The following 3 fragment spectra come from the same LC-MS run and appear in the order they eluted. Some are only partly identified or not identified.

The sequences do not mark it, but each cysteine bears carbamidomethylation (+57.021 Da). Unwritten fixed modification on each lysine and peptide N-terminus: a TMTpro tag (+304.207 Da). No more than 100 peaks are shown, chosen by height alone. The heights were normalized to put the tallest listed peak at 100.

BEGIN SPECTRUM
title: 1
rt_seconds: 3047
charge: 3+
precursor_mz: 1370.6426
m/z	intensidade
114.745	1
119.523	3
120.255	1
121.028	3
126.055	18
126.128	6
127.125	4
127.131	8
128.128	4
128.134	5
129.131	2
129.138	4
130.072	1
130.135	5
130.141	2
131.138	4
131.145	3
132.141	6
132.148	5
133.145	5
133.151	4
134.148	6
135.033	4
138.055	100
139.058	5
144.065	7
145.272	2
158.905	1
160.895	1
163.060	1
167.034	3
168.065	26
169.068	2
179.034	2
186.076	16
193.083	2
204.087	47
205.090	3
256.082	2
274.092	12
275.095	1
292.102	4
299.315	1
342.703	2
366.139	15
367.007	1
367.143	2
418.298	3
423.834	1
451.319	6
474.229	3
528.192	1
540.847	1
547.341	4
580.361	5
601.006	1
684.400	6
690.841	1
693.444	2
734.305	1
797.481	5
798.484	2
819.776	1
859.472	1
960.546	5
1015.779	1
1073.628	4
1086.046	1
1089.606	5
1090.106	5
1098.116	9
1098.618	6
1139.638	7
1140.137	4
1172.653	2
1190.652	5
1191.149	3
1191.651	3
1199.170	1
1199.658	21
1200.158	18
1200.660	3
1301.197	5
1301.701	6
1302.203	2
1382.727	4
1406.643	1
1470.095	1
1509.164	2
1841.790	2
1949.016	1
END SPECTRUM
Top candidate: LEHLYLNN[Glycan:HexNAc4Hex5NeuAc1]NSIEK picked at isotope +1
Confidence in the match: 90%
Competing matches: none found
Backbone bonds with an ion: 9 of 12; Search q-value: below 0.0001; From protein: Prolargin (PRELP, P51888); Measured neutral mass: 4108.906 Da (M+1 peak)
Matched peaks:
- tag reporter, 126.128
- tag reporter, 127.125
- tag reporter, 127.131
- tag reporter, 128.128
- tag reporter, 128.134
- tag reporter, 129.131
- tag reporter, 129.138
- tag reporter, 130.135
- tag reporter, 130.141
- tag reporter, 131.138
- tag reporter, 131.145
- tag reporter, 132.141
- tag reporter, 132.148
- tag reporter, 133.145
- tag reporter, 133.151
- tag reporter, 134.148
- HexNAc fragment, 138.055
- HexNAc fragment iso1, 139.058
- HexNAc fragment, 144.065
- HexNAc-2H2O, 168.065
- HexNAc-2H2O iso1, 169.068
- HexNAc-H2O, 186.076
- HexNAc, 204.087
- HexNAc iso1, 205.090
- NeuAc-H2O, 274.092
- NeuAc-H2O iso1, 275.095
- NeuAc, 292.102
- b3^2, 342.703
- HexHexNAc, 366.139
- HexHexNAc iso1, 367.143
- b1, 418.298
- y1, 451.319
- Hex2HexNAc, 528.192
- b2, 547.341
- y2, 580.361
- b3, 684.400
- y3, 693.444
- b4, 797.481
- b4 iso1, 798.484
- b5, 960.546
- b6, 1073.628
- Y0^2, 1098.116
- Y0^2 iso1, 1098.618
- Y1^2, 1199.658
- Y1^2 iso1, 1200.158
- Y1^2 iso2, 1200.660
- Y2^2, 1301.197
- Y2^2 iso1, 1301.701
- Y2^2 iso2, 1302.203

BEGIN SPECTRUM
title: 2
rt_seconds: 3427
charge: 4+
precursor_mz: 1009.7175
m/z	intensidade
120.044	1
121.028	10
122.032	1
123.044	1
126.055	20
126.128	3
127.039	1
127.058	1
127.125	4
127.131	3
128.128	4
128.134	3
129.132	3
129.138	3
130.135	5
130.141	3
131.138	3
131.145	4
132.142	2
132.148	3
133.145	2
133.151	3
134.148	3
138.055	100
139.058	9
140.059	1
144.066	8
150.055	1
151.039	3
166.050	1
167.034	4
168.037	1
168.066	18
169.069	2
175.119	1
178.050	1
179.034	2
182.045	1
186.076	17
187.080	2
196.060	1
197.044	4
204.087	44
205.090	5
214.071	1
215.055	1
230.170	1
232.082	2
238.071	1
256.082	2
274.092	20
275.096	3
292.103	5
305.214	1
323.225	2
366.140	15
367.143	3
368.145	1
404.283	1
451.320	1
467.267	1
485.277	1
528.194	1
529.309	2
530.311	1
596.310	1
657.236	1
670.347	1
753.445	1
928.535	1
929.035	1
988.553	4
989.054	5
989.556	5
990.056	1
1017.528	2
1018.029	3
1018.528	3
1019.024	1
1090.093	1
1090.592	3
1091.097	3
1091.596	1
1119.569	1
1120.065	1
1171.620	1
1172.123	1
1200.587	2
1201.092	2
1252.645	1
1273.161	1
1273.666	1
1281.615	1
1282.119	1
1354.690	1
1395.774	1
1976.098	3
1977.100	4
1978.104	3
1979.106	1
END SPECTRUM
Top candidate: unknown
Measured neutral mass: 4034.841 Da

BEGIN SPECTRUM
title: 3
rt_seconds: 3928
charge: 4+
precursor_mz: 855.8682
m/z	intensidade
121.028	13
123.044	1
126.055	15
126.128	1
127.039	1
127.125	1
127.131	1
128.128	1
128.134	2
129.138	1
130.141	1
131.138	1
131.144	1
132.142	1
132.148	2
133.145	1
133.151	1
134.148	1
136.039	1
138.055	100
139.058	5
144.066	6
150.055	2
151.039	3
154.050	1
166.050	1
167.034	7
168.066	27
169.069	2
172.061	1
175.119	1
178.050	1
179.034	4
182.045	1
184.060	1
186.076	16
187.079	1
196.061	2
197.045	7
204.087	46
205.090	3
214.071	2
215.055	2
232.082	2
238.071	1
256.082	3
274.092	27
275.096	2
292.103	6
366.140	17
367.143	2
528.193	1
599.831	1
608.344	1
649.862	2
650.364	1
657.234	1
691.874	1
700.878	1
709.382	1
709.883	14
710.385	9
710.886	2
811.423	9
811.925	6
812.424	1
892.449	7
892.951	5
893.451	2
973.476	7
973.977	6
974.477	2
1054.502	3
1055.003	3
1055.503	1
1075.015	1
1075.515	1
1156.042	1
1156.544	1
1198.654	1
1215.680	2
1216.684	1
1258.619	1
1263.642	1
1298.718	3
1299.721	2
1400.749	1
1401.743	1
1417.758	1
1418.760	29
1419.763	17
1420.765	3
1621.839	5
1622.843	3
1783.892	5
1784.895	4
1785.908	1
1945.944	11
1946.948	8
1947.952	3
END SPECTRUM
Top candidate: unknown
Measured neutral mass: 3419.444 Da

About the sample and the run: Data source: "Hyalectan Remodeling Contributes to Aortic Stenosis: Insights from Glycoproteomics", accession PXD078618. The sample analysed here came from Homo sapiens. Conditions of this sample: material: aortic valve leaflet; extract: guanidine HCl extract, glycopeptide enriched (HILIC-Z); multiplexed groups: control valve, noncalcified and calcified regions of diseased valve, pooled reference. The digesting enzyme was trypsin. The instrument in this experiment was Orbitrap Ascend; ions were fragmented by HCD.